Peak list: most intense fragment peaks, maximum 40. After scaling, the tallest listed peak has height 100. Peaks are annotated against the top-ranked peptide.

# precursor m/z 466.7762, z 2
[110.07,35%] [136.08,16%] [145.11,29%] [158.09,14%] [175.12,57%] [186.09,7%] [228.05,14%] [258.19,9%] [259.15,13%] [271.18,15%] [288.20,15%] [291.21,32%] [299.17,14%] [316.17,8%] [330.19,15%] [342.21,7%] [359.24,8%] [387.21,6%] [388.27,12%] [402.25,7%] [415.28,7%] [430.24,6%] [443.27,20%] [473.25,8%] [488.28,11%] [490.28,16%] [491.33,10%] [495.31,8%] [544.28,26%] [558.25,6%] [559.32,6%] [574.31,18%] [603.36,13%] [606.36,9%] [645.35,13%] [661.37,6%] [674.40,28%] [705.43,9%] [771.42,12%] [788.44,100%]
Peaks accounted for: y1 at 175.12, whole tag at 145.11, y6 at 674.40, b3 at 443.27, b4 at 574.31, y4 at 490.28, b2 at 330.19, y2 at 288.20, y2-NH3 at 271.18, y1-NH3 at 158.09, b5 at 645.35, b1 at 259.15, y5 at 603.36, internal AIM at 316.17, y3 at 359.24, y4-NH3 at 473.25, y3-NH3 at 342.21, a3 at 415.28, internal AIMA at 387.21
Match: [iTRAQ4plex]-NAIMAIR
Posterior probability: 0.50
Other contenders: [iTRAQ4plex]-NALMAIR (confidence 0.50)

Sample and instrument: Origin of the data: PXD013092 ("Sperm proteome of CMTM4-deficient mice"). Sample: Mus musculus. Recorded for this sample: material: sperm; itraq mix: Cmtm4 knockout and wild type. The proteins were cleaved with trypsin. The experiment used Q Exactive as its mass spectrometer.